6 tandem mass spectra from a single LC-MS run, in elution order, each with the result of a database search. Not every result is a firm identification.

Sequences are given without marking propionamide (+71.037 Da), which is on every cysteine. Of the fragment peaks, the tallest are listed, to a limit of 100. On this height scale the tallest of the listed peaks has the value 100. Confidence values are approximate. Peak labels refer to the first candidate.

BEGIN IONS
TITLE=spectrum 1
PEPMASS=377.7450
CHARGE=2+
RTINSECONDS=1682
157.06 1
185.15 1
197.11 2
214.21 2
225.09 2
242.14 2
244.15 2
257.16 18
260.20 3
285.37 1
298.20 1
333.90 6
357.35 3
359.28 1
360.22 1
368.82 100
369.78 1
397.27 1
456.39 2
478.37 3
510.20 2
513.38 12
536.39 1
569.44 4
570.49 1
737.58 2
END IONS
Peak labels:
260.20 → y2 +LK
513.38 → y5 +PGV
257.16 → y5 2+
478.37 → b5-NH3
368.82 → prec-H2O 2+
Assignment: QIPGVLK (0.50); alternatively another sequence or form (0.50)
Neutral mass: 753.475 Da

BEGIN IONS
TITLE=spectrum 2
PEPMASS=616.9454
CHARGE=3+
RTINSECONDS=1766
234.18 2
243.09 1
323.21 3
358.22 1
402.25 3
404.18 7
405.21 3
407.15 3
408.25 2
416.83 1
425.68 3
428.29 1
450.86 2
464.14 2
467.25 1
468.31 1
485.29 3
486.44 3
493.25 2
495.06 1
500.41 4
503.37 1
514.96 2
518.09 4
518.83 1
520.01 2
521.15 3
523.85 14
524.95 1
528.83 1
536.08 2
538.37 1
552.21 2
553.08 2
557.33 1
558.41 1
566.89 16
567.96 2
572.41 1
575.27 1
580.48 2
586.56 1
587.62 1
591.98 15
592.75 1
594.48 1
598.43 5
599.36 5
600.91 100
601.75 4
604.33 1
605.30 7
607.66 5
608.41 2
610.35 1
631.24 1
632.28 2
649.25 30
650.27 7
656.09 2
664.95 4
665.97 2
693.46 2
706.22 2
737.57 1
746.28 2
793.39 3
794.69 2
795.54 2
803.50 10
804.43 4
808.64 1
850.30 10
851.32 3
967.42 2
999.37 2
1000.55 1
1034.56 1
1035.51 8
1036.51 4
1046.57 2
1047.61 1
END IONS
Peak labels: nothing assigned
Assignment: no reliable match
Neutral mass: 1847.814 Da

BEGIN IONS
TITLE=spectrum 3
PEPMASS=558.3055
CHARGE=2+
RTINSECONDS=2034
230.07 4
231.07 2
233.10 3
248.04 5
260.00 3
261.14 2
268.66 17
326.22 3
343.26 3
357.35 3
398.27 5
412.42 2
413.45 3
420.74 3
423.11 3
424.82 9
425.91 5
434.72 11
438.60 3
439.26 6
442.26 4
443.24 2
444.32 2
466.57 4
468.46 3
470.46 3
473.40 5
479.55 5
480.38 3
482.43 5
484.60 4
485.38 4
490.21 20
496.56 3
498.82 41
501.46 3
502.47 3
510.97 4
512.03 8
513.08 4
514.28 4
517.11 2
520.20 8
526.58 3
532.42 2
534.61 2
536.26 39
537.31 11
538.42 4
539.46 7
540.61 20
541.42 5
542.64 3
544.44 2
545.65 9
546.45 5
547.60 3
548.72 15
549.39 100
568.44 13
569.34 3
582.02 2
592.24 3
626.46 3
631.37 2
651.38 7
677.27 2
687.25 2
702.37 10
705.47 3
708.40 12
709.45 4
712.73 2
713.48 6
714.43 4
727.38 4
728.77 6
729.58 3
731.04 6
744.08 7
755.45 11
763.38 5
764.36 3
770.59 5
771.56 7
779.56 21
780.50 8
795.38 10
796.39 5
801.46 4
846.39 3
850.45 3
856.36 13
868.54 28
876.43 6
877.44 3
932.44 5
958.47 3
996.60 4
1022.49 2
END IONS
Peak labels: nothing assigned
Assignment: unknown
Neutral mass: 1114.596 Da

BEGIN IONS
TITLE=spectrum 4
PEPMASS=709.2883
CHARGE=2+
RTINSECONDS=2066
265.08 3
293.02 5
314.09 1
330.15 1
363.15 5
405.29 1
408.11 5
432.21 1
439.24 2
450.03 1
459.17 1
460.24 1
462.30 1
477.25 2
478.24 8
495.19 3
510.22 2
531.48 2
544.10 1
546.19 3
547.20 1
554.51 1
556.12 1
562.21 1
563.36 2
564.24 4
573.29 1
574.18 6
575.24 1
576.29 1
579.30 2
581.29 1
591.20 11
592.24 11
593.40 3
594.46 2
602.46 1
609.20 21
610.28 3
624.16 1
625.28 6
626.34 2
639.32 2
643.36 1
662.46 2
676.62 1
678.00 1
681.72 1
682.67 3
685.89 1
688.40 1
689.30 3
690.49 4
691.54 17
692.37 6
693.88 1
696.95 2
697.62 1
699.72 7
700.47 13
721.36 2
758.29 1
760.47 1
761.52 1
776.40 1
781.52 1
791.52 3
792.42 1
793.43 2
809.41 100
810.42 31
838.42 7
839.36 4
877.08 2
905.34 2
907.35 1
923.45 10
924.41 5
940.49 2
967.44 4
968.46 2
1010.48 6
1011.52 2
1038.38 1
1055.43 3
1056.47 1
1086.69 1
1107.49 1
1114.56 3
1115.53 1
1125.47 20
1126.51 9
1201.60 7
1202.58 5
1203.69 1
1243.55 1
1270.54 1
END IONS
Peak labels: nothing assigned
Assignment: none found
Neutral mass: 1416.562 Da

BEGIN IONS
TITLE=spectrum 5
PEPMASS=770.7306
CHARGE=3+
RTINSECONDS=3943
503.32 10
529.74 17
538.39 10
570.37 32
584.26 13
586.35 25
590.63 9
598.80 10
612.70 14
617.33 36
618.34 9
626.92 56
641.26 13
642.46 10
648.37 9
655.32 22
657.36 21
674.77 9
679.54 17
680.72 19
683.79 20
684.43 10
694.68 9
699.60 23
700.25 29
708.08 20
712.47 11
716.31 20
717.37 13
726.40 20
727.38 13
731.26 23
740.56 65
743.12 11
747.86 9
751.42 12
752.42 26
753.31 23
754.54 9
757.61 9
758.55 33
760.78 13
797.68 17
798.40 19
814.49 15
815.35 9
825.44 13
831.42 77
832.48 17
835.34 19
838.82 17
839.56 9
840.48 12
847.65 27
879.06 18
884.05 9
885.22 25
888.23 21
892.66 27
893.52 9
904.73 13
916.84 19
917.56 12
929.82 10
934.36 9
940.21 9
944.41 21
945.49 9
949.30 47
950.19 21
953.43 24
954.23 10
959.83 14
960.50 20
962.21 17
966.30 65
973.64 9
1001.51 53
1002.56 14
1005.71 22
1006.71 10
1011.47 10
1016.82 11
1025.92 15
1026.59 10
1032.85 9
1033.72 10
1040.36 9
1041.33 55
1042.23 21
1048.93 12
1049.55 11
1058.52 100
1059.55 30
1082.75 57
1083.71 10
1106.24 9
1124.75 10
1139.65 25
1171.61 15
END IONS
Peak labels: nothing assigned
Assignment: no confident match
Neutral mass: 2309.170 Da

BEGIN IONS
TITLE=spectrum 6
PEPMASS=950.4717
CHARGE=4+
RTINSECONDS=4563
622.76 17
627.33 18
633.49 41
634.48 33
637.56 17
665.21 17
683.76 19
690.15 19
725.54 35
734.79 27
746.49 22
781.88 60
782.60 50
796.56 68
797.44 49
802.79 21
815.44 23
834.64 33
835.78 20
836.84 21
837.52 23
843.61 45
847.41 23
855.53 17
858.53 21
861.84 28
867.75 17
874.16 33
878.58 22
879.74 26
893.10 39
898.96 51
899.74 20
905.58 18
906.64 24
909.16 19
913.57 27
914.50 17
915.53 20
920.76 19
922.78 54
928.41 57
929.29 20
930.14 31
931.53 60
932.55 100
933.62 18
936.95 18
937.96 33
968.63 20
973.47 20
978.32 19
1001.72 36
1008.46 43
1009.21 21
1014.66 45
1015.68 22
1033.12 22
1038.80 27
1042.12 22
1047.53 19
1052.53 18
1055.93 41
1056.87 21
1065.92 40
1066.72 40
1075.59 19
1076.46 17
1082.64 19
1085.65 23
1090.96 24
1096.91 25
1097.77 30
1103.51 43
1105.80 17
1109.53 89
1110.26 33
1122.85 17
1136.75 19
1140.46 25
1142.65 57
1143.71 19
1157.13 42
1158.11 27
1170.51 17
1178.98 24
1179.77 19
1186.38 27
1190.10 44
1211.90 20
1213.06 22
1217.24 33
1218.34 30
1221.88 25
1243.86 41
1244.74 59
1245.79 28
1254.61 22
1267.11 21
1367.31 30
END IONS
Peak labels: nothing assigned
Assignment: no confident match
Neutral mass: 3797.858 Da

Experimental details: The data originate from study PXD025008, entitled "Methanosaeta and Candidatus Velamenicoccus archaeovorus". Metaproteomics of a methanogenic limonene-degrading enrichment culture containing Methanosaeta and the Omnitrophica (OP3) epibiont Candidatus Velamenicoccus archaeovorus, to study its predatory metabolism. Two replicate cultures were split by differential centrifugation into three cell fractions (10kS cells, 100S aggregates, 100S cells), each separated by SDS-PAGE into 10 gel slices. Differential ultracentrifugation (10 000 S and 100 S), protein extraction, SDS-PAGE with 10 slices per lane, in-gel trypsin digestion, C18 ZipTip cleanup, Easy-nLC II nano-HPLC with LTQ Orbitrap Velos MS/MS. Recorded for this sample: run type: fraction series; organism: Methanosaeta and Candidatus Velamenicoccus archaeovorus (enrichment culture); material: cells; medium: methanogenic medium with limonene as carbon source; extract: 10 000 S pellet (10kS cells); fraction: gel slice 02. Protease used: trypsin. How were the spectra acquired? On LTQ Orbitrap Velos, using CID. Fragment masses are of low resolution, good to about 0.5 m/z.